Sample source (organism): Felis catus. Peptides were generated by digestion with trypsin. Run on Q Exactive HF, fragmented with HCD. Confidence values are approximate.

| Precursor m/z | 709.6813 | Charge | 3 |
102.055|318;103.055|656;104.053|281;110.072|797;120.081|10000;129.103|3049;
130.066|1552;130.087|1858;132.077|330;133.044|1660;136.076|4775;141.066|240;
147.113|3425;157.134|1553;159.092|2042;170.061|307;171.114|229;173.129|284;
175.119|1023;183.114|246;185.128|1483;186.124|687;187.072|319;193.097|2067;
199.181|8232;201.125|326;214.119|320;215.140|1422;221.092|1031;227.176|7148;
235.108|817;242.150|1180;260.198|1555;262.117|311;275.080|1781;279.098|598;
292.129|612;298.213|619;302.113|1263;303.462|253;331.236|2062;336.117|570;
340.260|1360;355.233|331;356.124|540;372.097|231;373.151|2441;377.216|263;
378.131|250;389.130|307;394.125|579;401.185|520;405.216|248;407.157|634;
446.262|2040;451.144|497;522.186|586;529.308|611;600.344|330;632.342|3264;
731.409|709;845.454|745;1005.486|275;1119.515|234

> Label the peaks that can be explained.
m/z 147.113: y1+
m/z 260.198: y2+
m/z 331.236: y3+
m/z 446.262: y4+
m/z 632.342: y5+
m/z 731.409: y6+
m/z 845.454: y7+
m/z 1005.486: y8+
m/z 227.176: b2+
m/z 340.260: b3+
m/z 129.103: y1-H2O+
m/z 130.087: y1-NH3+
m/z 199.181: a2+
m/z 157.134: int LA-CO
m/z 185.128: int LA
m/z 186.124: int NV-CO
m/z 187.072: int DA
m/z 193.097: int GY-CO
m/z 214.119: int NV
m/z 221.092: int GY
m/z 242.150: int LAG
m/z 262.117: int FN
m/z 275.080: int NC[+57.0215]
m/z 279.098: int YD
m/z 292.129: int AGY
m/z 298.213: int LLA
m/z 302.113: int WD
m/z 336.117: int GYD
m/z 355.233: int LLAG
m/z 373.151: int WDA
m/z 378.131: int DDF
m/z 394.125: int YDD
m/z 401.185: int VWD
m/z 405.216: int LAGY
m/z 407.157: int AGYD
m/z 451.144: int GYDD
m/z 120.081: imm(F)
m/z 133.044: imm(C(cam))
m/z 136.076: imm(Y)
m/z 159.092: imm(W)

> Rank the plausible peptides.
LLLAGYDDFNC[+57.0215]NVWDALK
P(correct): 0.99